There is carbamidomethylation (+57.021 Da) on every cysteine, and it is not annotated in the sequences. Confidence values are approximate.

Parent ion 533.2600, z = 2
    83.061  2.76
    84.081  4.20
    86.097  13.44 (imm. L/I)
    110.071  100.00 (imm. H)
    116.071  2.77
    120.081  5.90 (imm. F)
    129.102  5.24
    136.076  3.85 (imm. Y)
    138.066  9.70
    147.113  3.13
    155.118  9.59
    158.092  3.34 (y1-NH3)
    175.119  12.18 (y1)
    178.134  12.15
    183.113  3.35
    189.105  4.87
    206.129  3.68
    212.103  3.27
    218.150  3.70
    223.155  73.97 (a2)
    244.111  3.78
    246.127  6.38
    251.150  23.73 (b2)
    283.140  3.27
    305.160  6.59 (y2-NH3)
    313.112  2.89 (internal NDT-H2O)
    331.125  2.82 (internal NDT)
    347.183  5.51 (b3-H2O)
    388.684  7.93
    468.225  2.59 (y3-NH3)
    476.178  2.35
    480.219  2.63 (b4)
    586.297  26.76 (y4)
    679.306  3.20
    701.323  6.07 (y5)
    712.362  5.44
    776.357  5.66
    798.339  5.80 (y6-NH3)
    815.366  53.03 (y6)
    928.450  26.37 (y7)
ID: HINDTYFR
Certainty: very strong, 99%
Other possibilities: -
Mods: none
Calculated monoisotopic mass: 1064.5039 Da
Error: +1.4 ppm
Explained intensity: 78%
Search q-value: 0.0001
Protein match: Large ribosomal subunit protein eL6 (AaeL_AAEL008188, A0A1S4FIP1)

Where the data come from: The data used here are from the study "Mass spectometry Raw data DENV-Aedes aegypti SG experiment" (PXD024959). The study's record names Aedes aegypti and Dengue virus. Proteins were cut into peptides with trypsin.